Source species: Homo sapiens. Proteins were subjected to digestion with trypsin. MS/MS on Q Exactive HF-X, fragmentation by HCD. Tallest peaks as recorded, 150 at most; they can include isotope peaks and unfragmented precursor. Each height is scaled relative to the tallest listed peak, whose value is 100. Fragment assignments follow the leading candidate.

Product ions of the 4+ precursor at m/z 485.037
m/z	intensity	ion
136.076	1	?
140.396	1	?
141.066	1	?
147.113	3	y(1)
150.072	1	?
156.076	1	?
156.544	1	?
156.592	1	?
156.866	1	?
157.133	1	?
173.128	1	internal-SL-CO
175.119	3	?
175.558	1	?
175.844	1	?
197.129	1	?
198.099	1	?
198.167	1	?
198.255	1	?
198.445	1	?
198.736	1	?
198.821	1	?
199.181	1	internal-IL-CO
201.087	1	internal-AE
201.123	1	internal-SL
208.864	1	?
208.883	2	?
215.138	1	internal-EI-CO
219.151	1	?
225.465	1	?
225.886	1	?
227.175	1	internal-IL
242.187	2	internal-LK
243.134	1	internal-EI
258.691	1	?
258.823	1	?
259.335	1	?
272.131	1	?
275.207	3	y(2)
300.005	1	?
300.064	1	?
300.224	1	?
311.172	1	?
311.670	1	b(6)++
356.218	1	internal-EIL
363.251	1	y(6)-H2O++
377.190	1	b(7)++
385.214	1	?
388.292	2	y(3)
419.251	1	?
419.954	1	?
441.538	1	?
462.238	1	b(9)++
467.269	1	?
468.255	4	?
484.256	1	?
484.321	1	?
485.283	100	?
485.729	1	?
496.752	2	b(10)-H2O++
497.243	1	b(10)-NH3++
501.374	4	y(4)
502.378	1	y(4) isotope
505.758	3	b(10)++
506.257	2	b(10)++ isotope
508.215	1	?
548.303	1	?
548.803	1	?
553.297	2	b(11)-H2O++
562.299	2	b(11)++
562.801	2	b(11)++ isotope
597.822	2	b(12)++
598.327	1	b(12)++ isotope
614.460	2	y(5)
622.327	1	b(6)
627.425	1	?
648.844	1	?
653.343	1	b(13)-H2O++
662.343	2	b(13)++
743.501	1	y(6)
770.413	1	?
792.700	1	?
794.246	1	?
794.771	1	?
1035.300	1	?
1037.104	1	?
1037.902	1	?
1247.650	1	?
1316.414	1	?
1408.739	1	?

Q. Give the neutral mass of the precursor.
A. In daltons, 1936.119, from (m/z − 1.00728) × 4.

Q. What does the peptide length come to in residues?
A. 18 residues.

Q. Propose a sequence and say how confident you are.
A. KDGALHMIGSLAEILLKK
ID confidence: 99%
Also possible: none in contention

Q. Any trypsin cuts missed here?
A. Total missed: 2 (after K1 and K17).